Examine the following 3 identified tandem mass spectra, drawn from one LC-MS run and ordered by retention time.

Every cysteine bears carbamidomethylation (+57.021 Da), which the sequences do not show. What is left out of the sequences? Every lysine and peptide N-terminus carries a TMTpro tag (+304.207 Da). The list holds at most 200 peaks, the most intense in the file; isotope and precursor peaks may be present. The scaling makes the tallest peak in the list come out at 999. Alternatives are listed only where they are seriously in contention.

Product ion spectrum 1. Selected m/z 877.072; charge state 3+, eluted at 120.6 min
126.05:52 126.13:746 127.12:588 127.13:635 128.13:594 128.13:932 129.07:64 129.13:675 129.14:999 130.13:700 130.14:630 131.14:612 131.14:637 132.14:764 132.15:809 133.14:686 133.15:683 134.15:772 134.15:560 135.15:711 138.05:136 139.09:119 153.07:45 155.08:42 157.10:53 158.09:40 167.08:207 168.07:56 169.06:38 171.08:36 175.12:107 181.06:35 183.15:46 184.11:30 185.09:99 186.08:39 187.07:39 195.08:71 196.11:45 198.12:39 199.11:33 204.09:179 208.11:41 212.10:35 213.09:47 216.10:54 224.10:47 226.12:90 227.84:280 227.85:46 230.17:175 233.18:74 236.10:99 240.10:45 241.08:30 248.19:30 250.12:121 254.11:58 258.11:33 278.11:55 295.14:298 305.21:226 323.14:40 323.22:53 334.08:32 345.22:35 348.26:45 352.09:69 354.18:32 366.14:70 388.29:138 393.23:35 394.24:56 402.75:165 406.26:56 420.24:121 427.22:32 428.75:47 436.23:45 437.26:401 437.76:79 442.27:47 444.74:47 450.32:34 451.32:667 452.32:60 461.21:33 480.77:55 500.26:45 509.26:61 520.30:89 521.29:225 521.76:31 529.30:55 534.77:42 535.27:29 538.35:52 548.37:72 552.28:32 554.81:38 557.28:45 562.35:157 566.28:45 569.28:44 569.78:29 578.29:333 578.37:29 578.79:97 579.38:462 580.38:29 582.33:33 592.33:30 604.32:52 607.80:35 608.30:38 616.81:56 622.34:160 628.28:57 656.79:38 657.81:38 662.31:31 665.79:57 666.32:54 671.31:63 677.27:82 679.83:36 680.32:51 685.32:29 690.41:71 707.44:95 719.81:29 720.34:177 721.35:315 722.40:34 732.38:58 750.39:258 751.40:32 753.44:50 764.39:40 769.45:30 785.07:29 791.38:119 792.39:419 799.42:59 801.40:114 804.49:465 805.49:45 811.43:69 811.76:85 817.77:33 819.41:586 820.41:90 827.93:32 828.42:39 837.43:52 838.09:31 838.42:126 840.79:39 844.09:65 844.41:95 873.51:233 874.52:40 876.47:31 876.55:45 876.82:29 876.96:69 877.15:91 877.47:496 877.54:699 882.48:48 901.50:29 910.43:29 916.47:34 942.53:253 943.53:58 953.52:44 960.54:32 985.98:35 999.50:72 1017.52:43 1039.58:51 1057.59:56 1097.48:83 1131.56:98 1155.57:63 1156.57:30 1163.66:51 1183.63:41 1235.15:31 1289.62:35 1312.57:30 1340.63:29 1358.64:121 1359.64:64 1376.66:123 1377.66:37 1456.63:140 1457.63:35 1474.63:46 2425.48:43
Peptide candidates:
1. TDTQS(ph)PTNTGSPSS(ph)PQQK [fairly confident]
2. TDTQSPT(ph)NTGSPSS(ph)PQQK [doubtful]
Localization is not certain.
Intensity explained: 68%
Backbone bonds with an ion: 9 of 17
From protein: PDZ domain-containing protein 2 (PDZD2, O15018)
Organism: Homo sapiens
What each peak is under the best match: 129.14 tag reporter, 128.13 tag reporter, 132.15 tag reporter, 134.15 tag reporter, 132.14 tag reporter, 126.13 tag reporter, 135.15 tag reporter, 130.13 tag reporter, 133.14 tag reporter, 133.15 tag reporter, 129.13 tag reporter, 451.32 y1, 131.14 tag reporter, 127.13 tag reporter, 130.14 tag reporter, 131.14 tag reporter, 128.13 tag reporter, 127.12 tag reporter, 819.41 b5-98, 134.15 tag reporter, 804.49 y4, 579.38 y2, 437.26 y5-98^2, 578.29 y7^2, 750.39 b4, 873.51 y5-98, 305.21 cleaved tag, 521.29 b2, 167.08 internal SP-18, 402.75 y4^2, 622.34 b3, 562.35 y2-17, 1456.63 b11-18, 1376.66 b11-98, 185.09 internal SP, 1131.56 b8-98, 578.79 y7^2 M+1, 844.41 p-98^3, 707.44 y3, 226.12 internal PQ, 820.41 b5-98 M+1, 1097.48 b7-18, 437.76 y5-98^2 M+1, 690.41 y3-17, 352.09 internal PSS(ph), 1155.57 y7, 452.32 y1 M+1, 732.38 b4-18, 406.26 b1, 1057.59 y7-98, 394.24 y4-17^2, 480.77 y6-98^2, 529.30 y7-98^2, 216.10 internal TN, 157.10 internal SP-28, 604.32 b3-18, 1474.63 b11, 805.49 y4 M+1, 569.28 y7-18^2, 1017.52 b7-98, 874.52 y5-98 M+1, 198.12 internal PQ-28, 1377.66 b11-98 M+1, 1289.62 b10-98, 1457.63 b11-18 M+1, 916.47 b6-98, 722.40 a4, 199.11 internal PT, 751.40 b4 M+1, 334.08 internal PSS(ph)-18, 960.54 y6-98, 354.18 internal PQQ, 1312.57 b9-18, 1156.57 y7 M+1, 569.78 y7-17^2, 580.38 y2 M+1

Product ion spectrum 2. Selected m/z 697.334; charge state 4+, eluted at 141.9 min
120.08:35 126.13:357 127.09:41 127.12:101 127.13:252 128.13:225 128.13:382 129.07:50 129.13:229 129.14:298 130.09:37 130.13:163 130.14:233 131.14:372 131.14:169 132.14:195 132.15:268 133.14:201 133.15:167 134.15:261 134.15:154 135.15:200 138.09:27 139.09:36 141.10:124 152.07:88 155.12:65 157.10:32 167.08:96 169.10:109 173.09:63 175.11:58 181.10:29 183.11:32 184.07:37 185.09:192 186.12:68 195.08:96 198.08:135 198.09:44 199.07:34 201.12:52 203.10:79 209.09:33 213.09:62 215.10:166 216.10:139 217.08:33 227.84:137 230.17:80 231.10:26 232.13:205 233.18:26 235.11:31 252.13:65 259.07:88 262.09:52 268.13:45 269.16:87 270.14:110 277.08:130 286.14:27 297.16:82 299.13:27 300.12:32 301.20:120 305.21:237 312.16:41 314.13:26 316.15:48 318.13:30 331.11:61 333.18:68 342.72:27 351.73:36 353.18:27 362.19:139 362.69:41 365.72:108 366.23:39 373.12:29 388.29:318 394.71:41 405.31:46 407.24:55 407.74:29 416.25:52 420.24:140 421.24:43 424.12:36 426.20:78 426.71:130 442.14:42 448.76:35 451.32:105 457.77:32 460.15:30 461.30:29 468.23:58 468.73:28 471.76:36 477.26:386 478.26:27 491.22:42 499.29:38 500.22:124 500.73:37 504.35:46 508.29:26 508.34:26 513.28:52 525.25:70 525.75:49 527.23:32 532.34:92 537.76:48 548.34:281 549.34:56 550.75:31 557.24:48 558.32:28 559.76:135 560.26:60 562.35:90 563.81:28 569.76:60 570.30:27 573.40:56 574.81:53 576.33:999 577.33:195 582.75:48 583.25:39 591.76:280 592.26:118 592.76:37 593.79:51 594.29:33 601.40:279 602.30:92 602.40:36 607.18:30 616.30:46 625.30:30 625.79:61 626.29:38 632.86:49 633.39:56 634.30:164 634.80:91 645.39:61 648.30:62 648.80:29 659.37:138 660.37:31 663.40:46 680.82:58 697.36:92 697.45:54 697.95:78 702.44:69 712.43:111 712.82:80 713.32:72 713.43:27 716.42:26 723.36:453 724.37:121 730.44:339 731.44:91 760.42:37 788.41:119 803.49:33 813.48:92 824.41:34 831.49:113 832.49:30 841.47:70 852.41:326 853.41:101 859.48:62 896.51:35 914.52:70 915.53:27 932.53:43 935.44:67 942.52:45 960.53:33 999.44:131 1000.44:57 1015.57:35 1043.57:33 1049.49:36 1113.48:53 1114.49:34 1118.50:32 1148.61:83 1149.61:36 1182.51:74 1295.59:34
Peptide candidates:
1. DGVM(ox)EM(ox)NS(ph)IEPAKETTTNV [confident]
Intensity explained: 54%
Backbone bonds with an ion: 10 of 18
From protein: Solute carrier family 2, facilitated glucose transporter member 3 (SLC2A3, P11169)
Organism: Homo sapiens
What each peak is: 576.33 b3, 723.36 b4, 477.26 b2, 128.13 tag reporter, 131.14 tag reporter, 126.13 tag reporter, 730.44 internal EPAK, 852.41 b5, 129.14 tag reporter, 548.34 a3, 601.40 internal PAK, 132.15 tag reporter, 134.15 tag reporter, 127.13 tag reporter, 305.21 cleaved tag, 130.14 tag reporter, 129.13 tag reporter, 128.13 tag reporter, 232.13 y2, 133.14 tag reporter, 135.15 tag reporter, 132.14 tag reporter, 577.33 b3 M+1, 131.14 tag reporter, 133.15 tag reporter, 215.10 y2-17, 130.13 tag reporter, 134.15 tag reporter, 420.24 b1, 659.37 b4-64, 999.44 b6, 724.37 b4 M+1, 788.41 b5-64, 831.49 internal PAKET, 853.41 b5 M+1, 127.12 tag reporter, 731.44 internal EPAK M+1, 1182.51 b8-98, 333.18 y3, 935.44 b6-64, 645.39 internal KET-18, 1000.44 b6 M+1, 549.34 a3 M+1, 633.39 internal AKE, 1113.48 b7, 632.86 y9^2, 316.15 y3-17, 663.40 internal KET, 932.53 internal PAKETT, 421.24 b1 M+1, 602.40 internal PAK M+1, 1049.49 b7-64, 424.12 internal M(ox)EM(ox), 824.41 a5, 1114.49 b7 M+1, 1295.59 b9-98, 660.37 b4-64 M+1, 832.49 internal PAKET M+1, 558.32 b3-18, 478.26 b2 M+1

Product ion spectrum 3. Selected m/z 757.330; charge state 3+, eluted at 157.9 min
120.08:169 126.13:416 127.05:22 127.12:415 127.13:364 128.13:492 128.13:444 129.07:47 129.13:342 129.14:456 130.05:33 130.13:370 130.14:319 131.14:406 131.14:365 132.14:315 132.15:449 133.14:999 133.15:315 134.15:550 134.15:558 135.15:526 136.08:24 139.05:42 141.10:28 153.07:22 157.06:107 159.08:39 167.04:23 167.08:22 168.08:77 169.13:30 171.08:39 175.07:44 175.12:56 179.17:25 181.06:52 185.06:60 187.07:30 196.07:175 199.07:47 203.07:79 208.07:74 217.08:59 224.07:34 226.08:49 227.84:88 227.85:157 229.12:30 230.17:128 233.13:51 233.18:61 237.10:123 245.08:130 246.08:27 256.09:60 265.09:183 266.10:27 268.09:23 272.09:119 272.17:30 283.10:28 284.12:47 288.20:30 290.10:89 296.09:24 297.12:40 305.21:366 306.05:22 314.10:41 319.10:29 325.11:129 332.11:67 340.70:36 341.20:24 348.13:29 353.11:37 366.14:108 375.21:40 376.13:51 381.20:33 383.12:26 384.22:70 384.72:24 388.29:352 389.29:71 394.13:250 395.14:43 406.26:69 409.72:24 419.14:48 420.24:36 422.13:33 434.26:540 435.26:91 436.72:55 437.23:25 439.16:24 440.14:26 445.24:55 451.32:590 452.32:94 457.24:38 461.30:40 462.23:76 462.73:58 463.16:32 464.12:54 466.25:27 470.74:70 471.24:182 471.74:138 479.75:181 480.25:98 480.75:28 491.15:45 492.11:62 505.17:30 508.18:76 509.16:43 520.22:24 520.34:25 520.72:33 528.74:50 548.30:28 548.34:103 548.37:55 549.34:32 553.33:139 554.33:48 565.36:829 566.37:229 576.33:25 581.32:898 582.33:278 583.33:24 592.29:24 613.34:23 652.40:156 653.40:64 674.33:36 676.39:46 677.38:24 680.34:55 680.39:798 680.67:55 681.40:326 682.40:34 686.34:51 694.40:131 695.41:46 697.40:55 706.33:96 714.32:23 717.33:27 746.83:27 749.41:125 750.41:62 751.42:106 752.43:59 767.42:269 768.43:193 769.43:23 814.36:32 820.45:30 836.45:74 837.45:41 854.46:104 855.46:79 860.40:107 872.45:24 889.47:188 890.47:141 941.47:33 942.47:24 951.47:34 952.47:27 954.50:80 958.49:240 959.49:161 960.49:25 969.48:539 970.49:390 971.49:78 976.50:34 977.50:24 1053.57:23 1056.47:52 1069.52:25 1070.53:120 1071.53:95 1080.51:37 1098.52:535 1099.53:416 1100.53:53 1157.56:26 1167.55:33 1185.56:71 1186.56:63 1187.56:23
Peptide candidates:
1. EFVSSDESS(ph)S(ph)GENK [fairly confident]
Intensity explained: 73%
Backbone bonds with an ion: 12 of 13
From protein: FACT complex subunit SSRP1 (SSRP1, Q08945)
Organism: Homo sapiens
What each peak is: 133.14 tag reporter, 581.32 b2, 565.36 y2, 680.39 b3, 451.32 y1, 134.15 tag reporter, 134.15 tag reporter, 434.26 b1, 969.48 b6, 1098.52 b7, 135.15 tag reporter, 128.13 tag reporter, 129.14 tag reporter, 132.15 tag reporter, 128.13 tag reporter, 126.13 tag reporter, 1099.53 b7 M+1, 127.12 tag reporter, 131.14 tag reporter, 970.49 b6 M+1, 130.13 tag reporter, 305.21 cleaved tag, 131.14 tag reporter, 127.13 tag reporter, 129.13 tag reporter, 681.40 b3 M+1, 130.14 tag reporter, 132.14 tag reporter, 133.15 tag reporter, 582.33 b2 M+1, 767.42 b4, 566.37 y2 M+1, 768.43 b4 M+1, 120.08 immonium F, 652.40 a3, 553.33 a2, 694.40 y3, 245.08 internal DE, 749.41 b4-18, 1070.53 a7, 272.09 internal SSD-18, 157.06 internal SS-18, 751.42 y4, 854.46 b5, 548.34 y2-17, 1071.53 a7 M+1, 452.32 y1 M+1, 435.26 b1 M+1, 290.10 internal SSD, 203.07 internal SD, 855.46 b5 M+1, 971.49 b6 M+2, 836.45 b5-18, 1185.56 b8, 406.26 a1, 332.11 internal SDE, 653.40 a3 M+1, 1186.56 b8 M+1, 750.41 b4-18 M+1, 185.06 internal SD-18, 217.08 internal ES, 752.43 y4 M+1, 1100.53 b7 M+2, 419.14 internal SSDE, 554.33 a2 M+1, 199.07 internal ES-18, 676.39 y3-18, 695.41 y3 M+1, 175.07 internal SS, 837.45 b5-18 M+1, 314.10 internal SDE-18, 159.08 internal GE-28, 1080.51 b7-18, 951.47 b6-18, 682.40 b3 M+2, 1167.55 b8-18, 549.34 y2-17 M+1, 187.07 internal GE, 820.45 y5-98, 246.08 internal DE M+1, 952.47 b6-18 M+1, 1157.56 a8, 677.38 y3-17, 583.33 b2 M+2, 1187.56 b8 M+2, 769.43 b4 M+2

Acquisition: In terms of species, the sample is from Homo sapiens. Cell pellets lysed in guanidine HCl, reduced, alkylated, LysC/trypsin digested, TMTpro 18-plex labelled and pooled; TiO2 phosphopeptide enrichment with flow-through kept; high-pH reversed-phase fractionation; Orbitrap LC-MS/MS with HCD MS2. Recorded for this sample: method: TMTpro 18-plex, Orbitrap HCD MS2. Digestion enzyme: trypsin. Precursor fragmentation: HCD.